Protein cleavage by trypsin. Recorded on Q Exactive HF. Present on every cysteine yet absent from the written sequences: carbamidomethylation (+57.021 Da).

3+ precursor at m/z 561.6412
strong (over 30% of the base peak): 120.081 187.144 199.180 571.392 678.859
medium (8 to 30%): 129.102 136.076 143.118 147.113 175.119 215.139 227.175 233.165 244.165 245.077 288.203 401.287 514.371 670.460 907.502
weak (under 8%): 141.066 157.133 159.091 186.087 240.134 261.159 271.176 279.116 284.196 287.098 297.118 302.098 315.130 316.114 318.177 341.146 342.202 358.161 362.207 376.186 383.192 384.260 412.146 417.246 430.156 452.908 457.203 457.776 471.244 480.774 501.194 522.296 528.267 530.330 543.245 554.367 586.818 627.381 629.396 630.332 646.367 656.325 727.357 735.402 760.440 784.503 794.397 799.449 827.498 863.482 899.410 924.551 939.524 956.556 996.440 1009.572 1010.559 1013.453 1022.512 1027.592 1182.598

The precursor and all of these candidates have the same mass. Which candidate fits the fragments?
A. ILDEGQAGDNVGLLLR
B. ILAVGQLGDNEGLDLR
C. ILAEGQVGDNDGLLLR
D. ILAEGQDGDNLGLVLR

A; ILDEGQAGDNVGLLLR. Matched b and y fragment ions: 17 for A, 3 for B, 6 for C and 9 for D.

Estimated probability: 0.99
Peak labels: 175.119: y1; 288.203: y2; 401.287: y3; 514.371: y4; 571.392: y5; 670.460: y6; 784.503: y7; 956.556: y9; 1027.592: y10; 227.175: b2; 342.202: b3; 471.244: b4; 528.267: b5; 656.325: b6; 727.357: b7; 899.410: b9; 1013.453: b10; 271.176: y2-NH3; 384.260: y3-NH3; 554.367: y5-NH3; 939.524: y9-NH3; 1009.572: y10-H2O; 1010.559: y10-NH3; 199.180: a2; 284.196: internal GLL; 287.098: internal GDN; 297.118: internal EGQ-H2O; 302.098: internal DEG; 315.130: internal EGQ; 358.161: internal LDE; 430.156: internal DEGQ